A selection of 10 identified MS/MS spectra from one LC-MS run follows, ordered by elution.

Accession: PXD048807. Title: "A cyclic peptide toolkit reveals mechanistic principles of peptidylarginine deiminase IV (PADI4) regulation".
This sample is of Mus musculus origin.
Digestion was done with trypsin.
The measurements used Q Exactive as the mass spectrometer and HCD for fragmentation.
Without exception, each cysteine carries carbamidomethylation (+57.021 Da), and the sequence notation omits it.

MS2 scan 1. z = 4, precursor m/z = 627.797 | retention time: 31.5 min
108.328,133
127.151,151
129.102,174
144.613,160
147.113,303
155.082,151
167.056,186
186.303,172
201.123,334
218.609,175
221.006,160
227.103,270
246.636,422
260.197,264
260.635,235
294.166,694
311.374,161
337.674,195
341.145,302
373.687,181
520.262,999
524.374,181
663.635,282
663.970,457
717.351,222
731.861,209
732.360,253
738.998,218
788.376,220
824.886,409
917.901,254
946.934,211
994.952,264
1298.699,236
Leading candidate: RHPEPGADGEGSRDDGPSSSVSALK
Estimated probability: 90%
Modified residues: none; Molecular formula: C101H162N34O41; Calculated mass: 2507.1637 Da; Bond coverage: 7 of 24; Source protein: DNA polymerase epsilon catalytic subunit A (Pole, Q9WVF7); Residues the ladder does not order: R1-H2, P3-E4, P5-G6, A7-D8, G9-E10, G11-A23
Assigned peaks: 147.113 [y1], 260.197 [y2], 731.861 [y15²⁺], 824.886 [y17²⁺], 994.952 [y21²⁺], 663.635 [y21³⁺], 738.998 [y23³⁺], 294.166 [b2], 520.262 [b4], 260.635 [b4²⁺], 337.674 [b6²⁺], 129.102 [y1-H2O], 201.123 [y4-NH3²⁺], 155.082 [int. PG], 227.103 [int. PE], 341.145 [int. PGAD], 663.970 [y21³⁺+i], 732.360 [y15²⁺+i]

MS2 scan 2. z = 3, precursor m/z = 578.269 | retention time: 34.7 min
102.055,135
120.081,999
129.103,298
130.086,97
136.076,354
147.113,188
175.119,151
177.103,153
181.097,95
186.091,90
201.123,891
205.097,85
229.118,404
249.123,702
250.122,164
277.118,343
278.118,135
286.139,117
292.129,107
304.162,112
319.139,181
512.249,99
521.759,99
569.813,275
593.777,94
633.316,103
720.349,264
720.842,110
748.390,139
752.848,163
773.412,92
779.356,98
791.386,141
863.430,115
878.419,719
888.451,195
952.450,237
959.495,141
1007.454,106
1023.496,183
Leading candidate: VEGFNYAGM(ox)GNSTNKK
Estimated probability: 90%
Modified residues: oxidation on M9; Molecular formula: C73H113N21O26S; Calculated mass: 1731.7886 Da; Bond coverage: 7 of 15; Source protein: ATP-dependent RNA helicase A (Dhx9, O70133); Residues the ladder does not order: V1-E2, F4-N5, G8-M9, G10-K15
Assigned peaks: 147.113 [y1], 748.390 [y7], 952.450 [y9], 1023.496 [y10], 512.249 [y10²⁺], 593.777 [y11²⁺], 752.848 [y14²⁺], 229.118 [b2], 286.139 [b3], 129.103 [y1-H2O], 130.086 [y1-NH3], 888.451 [y9-CH4SO], 959.495 [y10-CH4SO], 720.842 [y14-CH4SO²⁺], 201.123 [a2], 177.103 [int. GF-CO], 205.097 [int. GF], 292.129 [int. YAG], 319.139 [int. GFN], 102.055 [immonium E], 120.081 [immonium F], 136.076 [immonium Y]

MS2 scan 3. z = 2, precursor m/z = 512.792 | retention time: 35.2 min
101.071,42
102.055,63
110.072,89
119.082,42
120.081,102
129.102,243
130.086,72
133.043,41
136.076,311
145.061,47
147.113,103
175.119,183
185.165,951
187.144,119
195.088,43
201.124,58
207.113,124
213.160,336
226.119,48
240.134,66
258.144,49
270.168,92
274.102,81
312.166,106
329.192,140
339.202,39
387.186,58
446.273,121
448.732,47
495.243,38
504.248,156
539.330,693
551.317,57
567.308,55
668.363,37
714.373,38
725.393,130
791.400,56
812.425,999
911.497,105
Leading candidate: IVSGEPLPGR
Estimated probability: 99%
Modified residues: none; Molecular formula: C45H77N13O14; Calculated mass: 1023.5713 Da; Bond coverage: 6 of 9; Source protein: La-related protein 7 (Larp7, Q05CL8); Residues the ladder does not order: G4-E5, P6-L7, P8-G9
Assigned peaks: 175.119 [y1], 329.192 [y3], 539.330 [y5], 270.168 [y5²⁺], 725.393 [y7], 812.425 [y8], 911.497 [y9], 213.160 [b2], 312.166 [y3-NH3], 339.202 [b4-H2O], 185.165 [a2], 145.061 [int. SG], 274.102 [int. SGE], 102.055 [immonium E]

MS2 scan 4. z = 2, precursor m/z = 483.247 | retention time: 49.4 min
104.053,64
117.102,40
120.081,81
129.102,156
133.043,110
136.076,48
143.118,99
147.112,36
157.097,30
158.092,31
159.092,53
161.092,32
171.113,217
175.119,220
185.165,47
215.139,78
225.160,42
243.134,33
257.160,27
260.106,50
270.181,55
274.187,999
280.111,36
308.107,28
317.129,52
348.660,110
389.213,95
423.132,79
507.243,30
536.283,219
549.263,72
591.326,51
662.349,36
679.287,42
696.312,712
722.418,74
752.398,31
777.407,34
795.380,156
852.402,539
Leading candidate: LGVCFDVR
Estimated probability: 99%
Modified residues: only the fixed ones; Molecular formula: C42H68N12O12S; Calculated mass: 964.4800 Da; Bond coverage: 7 of 7; Source protein: Nucleolar RNA helicase 2 (Ddx21, Q9JIK5); Residues the ladder does not order: none
Assigned peaks: 175.119 [y1], 274.187 [y2], 389.213 [y3], 536.283 [y4], 696.312 [y5], 348.660 [y5²⁺], 795.380 [y6], 852.402 [y7], 171.113 [b2], 270.181 [b3], 158.092 [y1-NH3], 257.160 [y2-NH3], 679.287 [y5-NH3], 143.118 [a2], 129.102 [int. GV-CO], 157.097 [int. GV], 260.106 [int. VC], 280.111 [int. CF-CO], 308.107 [int. CF], 317.129 [int. GVC], 423.132 [int. CFD], 120.081 [immonium F], 133.043 [immonium C(cam)]

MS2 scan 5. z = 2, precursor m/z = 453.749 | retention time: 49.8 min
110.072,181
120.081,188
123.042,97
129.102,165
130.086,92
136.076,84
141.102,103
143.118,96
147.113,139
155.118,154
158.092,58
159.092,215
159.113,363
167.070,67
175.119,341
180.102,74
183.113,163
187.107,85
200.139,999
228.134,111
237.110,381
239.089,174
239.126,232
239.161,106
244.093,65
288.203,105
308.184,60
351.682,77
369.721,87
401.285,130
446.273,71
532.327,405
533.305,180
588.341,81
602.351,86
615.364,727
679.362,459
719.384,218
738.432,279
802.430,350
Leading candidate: NIM(ox)MLLR
Estimated probability: 98%
Modified residues: oxidation on M3; Molecular formula: C38H71N11O10S2; Calculated mass: 905.4827 Da; Bond coverage: 5 of 6; Source protein: Lymphocyte-specific helicase (Hells, Q60848); Residues the ladder does not order: N1-I2
Assigned peaks: 175.119 [y1], 288.203 [y2], 401.285 [y3], 532.327 [y4], 679.362 [y5], 228.134 [b2], 158.092 [y1-NH3], 615.364 [y5-CH4SO], 200.139 [a2]

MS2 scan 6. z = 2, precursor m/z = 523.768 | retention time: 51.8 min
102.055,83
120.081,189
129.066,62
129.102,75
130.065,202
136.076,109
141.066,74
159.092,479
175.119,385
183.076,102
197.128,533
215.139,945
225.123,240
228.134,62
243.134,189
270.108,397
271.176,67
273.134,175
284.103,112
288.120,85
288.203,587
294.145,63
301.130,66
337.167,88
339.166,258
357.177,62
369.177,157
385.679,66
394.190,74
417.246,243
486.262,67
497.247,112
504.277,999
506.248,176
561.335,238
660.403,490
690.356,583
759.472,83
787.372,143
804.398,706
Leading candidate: ELNWSELR
Estimated probability: 99%
Modified residues: none; Molecular formula: C46H71N13O15; Calculated mass: 1045.5193 Da; Bond coverage: 6 of 7; Source protein: Glycerol-3-phosphate dehydrogenase, mitochondrial (Gpd2, Q64521); Residues the ladder does not order: E1-L2
Assigned peaks: 175.119 [y1], 288.203 [y2], 417.246 [y3], 504.277 [y4], 690.356 [y5], 804.398 [y6], 243.134 [b2], 357.177 [b3], 271.176 [y2-NH3], 486.262 [y4-H2O], 337.167 [y5-NH3²⁺], 787.372 [y6-NH3], 394.190 [y6-NH3²⁺], 225.123 [b2-H2O], 339.166 [b3-H2O], 102.055 [a1], 215.139 [a2], 228.134 [int. LN], 273.134 [int. NW-CO], 301.130 [int. NW], 159.092 [immonium W]

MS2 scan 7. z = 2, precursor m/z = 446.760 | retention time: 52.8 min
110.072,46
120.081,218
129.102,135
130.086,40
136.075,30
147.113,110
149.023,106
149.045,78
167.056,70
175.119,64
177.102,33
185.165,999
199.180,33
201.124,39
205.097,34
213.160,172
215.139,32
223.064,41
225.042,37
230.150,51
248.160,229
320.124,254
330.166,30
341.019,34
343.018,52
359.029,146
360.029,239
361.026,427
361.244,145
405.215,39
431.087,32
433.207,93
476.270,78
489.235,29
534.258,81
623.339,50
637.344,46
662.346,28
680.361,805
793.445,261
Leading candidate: VLGFDLTK
Estimated probability: 99%
Modified residues: none; Molecular formula: C42H69N9O12; Calculated mass: 891.5066 Da; Bond coverage: 7 of 7; Source protein: Bromodomain adjacent to zinc finger domain protein 2A (Baz2a, Q91YE5); Residues the ladder does not order: none
Assigned peaks: 147.113 [y1], 248.160 [y2], 361.244 [y3], 476.270 [y4], 623.339 [y5], 680.361 [y6], 793.445 [y7], 213.160 [b2], 129.102 [y1-H2O], 130.086 [y1-NH3], 230.150 [y2-H2O], 662.346 [y6-H2O], 185.165 [a2], 177.102 [int. GF-CO], 205.097 [int. GF], 215.139 [int. LT], 320.124 [int. GFD], 330.166 [int. DLT], 433.207 [int. LGFD], 120.081 [immonium F]

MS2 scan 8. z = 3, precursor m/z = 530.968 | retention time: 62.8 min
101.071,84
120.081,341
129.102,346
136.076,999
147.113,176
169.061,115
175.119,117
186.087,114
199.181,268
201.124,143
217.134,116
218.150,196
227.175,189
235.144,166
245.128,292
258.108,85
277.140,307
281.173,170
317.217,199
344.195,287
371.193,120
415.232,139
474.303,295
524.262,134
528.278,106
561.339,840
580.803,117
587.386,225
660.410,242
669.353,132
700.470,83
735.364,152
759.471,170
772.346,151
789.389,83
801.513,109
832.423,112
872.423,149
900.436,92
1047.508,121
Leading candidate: GQQELLYVVPFVAK
Estimated probability: 99%
Modified residues: none; Molecular formula: C76H119N17O20; Calculated mass: 1589.8817 Da; Bond coverage: 8 of 13; Source protein: CCR4-NOT transcription complex subunit 1 (Cnot1, Q6ZQ08); Residues the ladder does not order: G1-Q2, Q3-L6, P10-F11
Assigned peaks: 147.113 [y1], 218.150 [y2], 317.217 [y3], 561.339 [y5], 281.173 [y5²⁺], 660.410 [y6], 759.471 [y7], 186.087 [b2], 669.353 [b6], 832.423 [b7], 129.102 [y1-H2O], 201.124 [y2-NH3], 169.061 [b2-NH3], 199.181 [int. LL-CO], 217.134 [int. PF-CO], 227.175 [int. LL], 245.128 [int. PF], 258.108 [int. QE], 344.195 [int. VPF], 371.193 [int. QEL], 415.232 [int. PFVA], 101.071 [immonium Q], 120.081 [immonium F], 136.076 [immonium Y]
Apparently also in the isolation window: YKDTNLLILFKEDYFAK (4+), giving 528.278 [y4], 735.364 [b6], 772.346 [y6], 1047.508 [y8]

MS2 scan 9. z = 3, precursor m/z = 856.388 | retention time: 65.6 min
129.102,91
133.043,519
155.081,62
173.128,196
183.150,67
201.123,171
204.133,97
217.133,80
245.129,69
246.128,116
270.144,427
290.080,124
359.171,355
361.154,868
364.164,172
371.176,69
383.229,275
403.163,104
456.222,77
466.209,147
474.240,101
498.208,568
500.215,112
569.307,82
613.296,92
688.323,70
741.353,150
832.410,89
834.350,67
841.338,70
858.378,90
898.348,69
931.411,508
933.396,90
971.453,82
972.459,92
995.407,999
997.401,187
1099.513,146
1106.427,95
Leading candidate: SLCIPFNPLCELQPGAM(ox)CVCGK
Estimated probability: 90%
Modified residues: oxidation on M17; Molecular formula: C108H175N29O33S5; Calculated mass: 2566.1511 Da; Bond coverage: 9 of 21; Source protein: Bifunctional glutamate/proline--tRNA ligase (Eprs1, Q8CGC7); Residues the ladder does not order: S1-L2, P5-N7, P8-Q13, A16-V19, G21-K22
Assigned peaks: 204.133 [y2], 364.164 [y3], 841.338 [y7], 898.348 [y8], 995.407 [y9], 498.208 [y9²⁺], 201.123 [b2], 361.154 [b3], 474.240 [b4], 832.410 [b7], 129.102 [y1-H2O], 931.411 [y9-CH4SO], 466.209 [y9-CH4SO²⁺], 1106.427 [y10-NH3], 456.222 [b4-H2O], 173.128 [a2], 155.081 [int. PG], 217.133 [int. PF-CO], 245.129 [int. PF], 290.080 [int. CE], 359.171 [int. PFN], 371.176 [int. CIP], 403.163 [int. LCE], 500.215 [int. PLCE], 569.307 [int. PFNPL], 613.296 [int. PLCEL], 133.043 [immonium C(cam)]

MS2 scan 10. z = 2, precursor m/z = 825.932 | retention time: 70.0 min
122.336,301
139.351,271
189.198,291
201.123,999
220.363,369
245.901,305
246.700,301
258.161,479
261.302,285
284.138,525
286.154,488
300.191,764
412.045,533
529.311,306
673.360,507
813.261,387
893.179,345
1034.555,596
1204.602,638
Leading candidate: SLVFPWFTPGSSGLR
Estimated probability: 90%
Modified residues: none; Molecular formula: C79H115N19O20; Calculated mass: 1649.8566 Da; Bond coverage: 4 of 14; Source protein: Twinkle mtDNA helicase (Twnk, Q8CIW5); Residues the ladder does not order: S1-L2, P5-T8, P9-R15
Assigned peaks: 673.360 [y7], 1204.602 [y11], 201.123 [b2], 300.191 [b3]